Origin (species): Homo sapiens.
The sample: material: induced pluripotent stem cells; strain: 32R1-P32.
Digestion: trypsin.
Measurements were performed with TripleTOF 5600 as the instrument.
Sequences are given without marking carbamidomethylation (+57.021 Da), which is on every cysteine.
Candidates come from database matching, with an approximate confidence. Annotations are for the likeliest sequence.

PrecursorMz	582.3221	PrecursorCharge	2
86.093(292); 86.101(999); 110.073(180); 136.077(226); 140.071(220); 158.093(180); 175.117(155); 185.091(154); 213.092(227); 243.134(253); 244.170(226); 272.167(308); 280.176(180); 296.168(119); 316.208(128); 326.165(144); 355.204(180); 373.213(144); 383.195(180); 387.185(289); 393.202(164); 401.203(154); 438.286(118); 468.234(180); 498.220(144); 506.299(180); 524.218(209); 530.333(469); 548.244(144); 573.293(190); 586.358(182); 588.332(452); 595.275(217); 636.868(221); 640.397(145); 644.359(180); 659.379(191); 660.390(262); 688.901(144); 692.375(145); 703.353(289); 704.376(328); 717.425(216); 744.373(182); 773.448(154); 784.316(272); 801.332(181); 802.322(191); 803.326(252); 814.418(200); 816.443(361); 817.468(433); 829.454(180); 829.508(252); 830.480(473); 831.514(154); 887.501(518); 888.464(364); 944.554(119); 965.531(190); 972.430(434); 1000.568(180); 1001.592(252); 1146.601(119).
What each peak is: {"Imm-Y": 136.077, "y1-NH3": 158.093, "y1": 175.117, "y2": 272.167, "y6": 773.448, "y7": 887.501, "y8": 1000.568}
Match: YINMLTRPR (confidence 75%)
Neutral mass: 1162.630 Da